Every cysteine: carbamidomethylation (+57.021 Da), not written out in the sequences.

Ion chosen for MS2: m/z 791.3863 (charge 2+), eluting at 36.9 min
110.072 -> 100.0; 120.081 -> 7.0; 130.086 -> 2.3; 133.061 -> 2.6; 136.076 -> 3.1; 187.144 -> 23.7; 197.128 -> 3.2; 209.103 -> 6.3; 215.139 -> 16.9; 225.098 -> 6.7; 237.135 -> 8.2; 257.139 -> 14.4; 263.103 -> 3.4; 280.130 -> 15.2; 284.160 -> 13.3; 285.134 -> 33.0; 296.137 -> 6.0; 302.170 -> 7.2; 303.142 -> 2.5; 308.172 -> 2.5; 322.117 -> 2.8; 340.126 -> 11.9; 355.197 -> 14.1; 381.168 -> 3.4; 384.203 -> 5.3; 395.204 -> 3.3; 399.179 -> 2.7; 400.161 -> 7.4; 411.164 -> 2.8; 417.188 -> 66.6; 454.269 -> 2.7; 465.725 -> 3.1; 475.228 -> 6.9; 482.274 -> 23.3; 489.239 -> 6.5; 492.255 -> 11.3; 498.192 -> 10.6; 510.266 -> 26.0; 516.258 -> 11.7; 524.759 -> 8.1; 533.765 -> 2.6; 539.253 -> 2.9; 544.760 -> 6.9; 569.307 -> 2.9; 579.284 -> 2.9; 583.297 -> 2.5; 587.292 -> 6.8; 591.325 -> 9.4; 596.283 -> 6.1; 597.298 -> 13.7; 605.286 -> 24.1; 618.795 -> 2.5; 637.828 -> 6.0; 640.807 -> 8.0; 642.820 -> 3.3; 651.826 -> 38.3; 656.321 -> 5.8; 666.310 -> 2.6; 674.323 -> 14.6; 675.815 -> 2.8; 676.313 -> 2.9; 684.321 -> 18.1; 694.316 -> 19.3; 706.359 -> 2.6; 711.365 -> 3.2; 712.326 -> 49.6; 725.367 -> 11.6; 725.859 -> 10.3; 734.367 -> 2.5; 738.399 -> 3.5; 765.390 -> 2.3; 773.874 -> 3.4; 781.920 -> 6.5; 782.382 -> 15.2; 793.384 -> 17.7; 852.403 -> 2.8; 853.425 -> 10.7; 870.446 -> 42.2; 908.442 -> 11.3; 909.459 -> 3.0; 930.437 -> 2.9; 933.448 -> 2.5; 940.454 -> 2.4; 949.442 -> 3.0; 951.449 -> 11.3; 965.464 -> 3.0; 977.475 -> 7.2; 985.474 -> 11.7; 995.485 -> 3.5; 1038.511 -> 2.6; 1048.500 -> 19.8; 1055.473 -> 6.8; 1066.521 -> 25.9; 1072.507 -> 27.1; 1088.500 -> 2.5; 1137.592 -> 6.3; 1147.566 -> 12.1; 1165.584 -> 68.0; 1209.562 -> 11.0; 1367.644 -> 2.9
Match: TLSAHSDPVSAVHFN
Confidence: 99%
Monoisotopic mass: 1580.7583 Da; Mass error: -0.2 ppm; Organism: Homo sapiens; Observed mass: 1580.758 Da
Peak identities:
110.072,immonium H
1165.584,b(12)
417.188,y(3)
712.326,b(7)
870.446,y(8)
651.826,b(13)^2
285.134,internal HF
1072.507,y(10)
510.266,b(5)
1066.521,b(11)
605.286,y(11)^2
187.144,a(2)
482.274,a(5)
1048.500,b(11)-18
694.316,b(7)-18
684.321,y(13)^2
215.139,b(2)
280.130,y(2)
782.382,precursor-18^2
674.323,y(6)
257.139,internal HF-28
355.197,b(4)-18
597.298,b(6)
284.160,b(3)-18
1147.566,b(12)-18
340.126,internal HSD
516.258,y(4)
985.474,y(9)
725.367,b(14)^2
908.442,b(9)
492.255,b(5)-18
1209.562,y(11)
853.425,y(8)-17
591.325,internal PVSAVH
237.135,internal VH
524.759,b(11)-18^2
640.807,y(12)^2
400.161,y(3)-17
302.170,b(3)
977.475,b(10)-18
120.081,immonium F
587.292,y(5)
1055.473,y(10)-17
225.098,internal HS
489.239,b(10)-18^2
1137.592,a(12)
209.103,internal AH
596.283,y(11)-18^2
296.137,internal SAH
656.321,y(6)-18
384.203,internal VHF
995.485,b(10)
263.103,y(2)-17
395.204,internal SAVH
642.820,b(13)-18^2
197.128,b(2)-18
676.313,y(13)-17^2 iso1
579.284,b(6)-18
1367.644,y(13)
569.307,a(6)
675.815,y(13)-17^2
322.117,internal HSD-18
411.164,internal AHSD
399.179,y(3)-18
454.269,internal PVSAV
533.765,b(11)^2
133.061,y(1)
583.297,b(12)^2
308.172,internal AVH

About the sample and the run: The sample was sourced from Homo sapiens. The technique used to fragment the peptides was HCD.